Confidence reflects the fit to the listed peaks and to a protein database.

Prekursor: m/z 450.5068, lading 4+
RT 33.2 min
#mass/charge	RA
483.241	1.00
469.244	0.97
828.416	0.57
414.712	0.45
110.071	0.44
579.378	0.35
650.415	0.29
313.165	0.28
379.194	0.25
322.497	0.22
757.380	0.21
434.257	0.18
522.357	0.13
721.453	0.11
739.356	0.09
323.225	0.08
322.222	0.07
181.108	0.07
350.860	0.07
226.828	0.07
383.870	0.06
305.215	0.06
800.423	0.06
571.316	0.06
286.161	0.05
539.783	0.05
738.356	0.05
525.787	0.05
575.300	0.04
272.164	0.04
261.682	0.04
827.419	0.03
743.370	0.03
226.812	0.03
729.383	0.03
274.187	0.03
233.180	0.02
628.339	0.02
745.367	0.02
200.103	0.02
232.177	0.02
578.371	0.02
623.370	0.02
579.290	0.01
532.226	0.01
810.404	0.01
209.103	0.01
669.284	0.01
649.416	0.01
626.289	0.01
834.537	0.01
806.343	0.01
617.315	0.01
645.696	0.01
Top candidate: (+304.21)-EHGEAHIAAGAK(+304.21) (0.65) / (+304.21)-EHGEAHLAAGAK(+304.21) (0.30)
Measured neutral mass: 1797.998 Da
What each peak is (first sequence): imm H 110.071; int. AH-CO 181.108; int. AAG 200.103; int. AH 209.103; y2²⁺ 261.682; b2²⁺ 286.161; cleaved tag 305.215; b6³⁺ 322.497; b4²⁺ 379.194; b8³⁺ 383.870; b5²⁺ 414.712; b1 434.257; b6²⁺ 483.241; y2 522.357; b7²⁺ 539.783; b2 571.316; b8²⁺ 575.300; y3 579.378; b3 628.339; y4 650.415; y5 721.453; a4 729.383; b4 757.380; a5 800.423; b5-H2O 810.404; b5 828.416; y6 834.537

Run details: The proteins were cleaved with trypsin. Measured on Orbitrap Fusion Lumos.